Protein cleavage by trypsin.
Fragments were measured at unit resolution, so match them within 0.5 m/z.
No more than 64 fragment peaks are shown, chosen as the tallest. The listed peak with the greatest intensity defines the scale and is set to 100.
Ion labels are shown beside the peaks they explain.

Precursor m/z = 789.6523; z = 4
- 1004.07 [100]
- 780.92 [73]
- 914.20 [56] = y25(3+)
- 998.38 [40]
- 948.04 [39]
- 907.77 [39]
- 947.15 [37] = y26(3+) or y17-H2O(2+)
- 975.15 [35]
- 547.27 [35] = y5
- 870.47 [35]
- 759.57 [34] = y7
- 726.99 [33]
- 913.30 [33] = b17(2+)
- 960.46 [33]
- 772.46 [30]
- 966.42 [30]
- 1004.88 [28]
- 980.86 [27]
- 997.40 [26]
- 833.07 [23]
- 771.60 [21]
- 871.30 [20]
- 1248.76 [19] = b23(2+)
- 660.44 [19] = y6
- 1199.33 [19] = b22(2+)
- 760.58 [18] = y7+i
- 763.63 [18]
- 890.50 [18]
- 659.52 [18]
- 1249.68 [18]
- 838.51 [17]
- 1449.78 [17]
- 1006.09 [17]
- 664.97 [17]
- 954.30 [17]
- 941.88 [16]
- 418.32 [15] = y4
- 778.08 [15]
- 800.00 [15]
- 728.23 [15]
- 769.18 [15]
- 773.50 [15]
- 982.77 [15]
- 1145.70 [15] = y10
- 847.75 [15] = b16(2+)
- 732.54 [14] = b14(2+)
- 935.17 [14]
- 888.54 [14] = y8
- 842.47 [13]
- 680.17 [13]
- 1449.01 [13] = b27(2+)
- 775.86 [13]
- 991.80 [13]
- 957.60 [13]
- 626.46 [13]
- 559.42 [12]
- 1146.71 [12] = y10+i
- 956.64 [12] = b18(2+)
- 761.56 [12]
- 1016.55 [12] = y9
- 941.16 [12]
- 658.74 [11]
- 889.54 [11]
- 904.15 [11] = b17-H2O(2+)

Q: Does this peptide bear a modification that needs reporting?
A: Modifications to report: none.

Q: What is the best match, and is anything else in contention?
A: TDTVLPIHAEAPAFTEMSVEQEVLETGIK
Reliability: near certain, 99%

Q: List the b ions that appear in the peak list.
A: b14, b16, b17, b18, b22, b23 and b27.

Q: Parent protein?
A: ATP synthase subunit beta (A0A8W8M9U1), residues 158 to 186; the same sequence is also encoded elsewhere (other genes: 3).

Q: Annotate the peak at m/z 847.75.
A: m/z 847.75 corresponds to b16(2+), i.e. the first 16 residues (TDTVLPIHAEAPAFTE), charge 2+.

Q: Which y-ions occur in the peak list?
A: y4, y5, y6, y7, y8, y9, y10 and y25.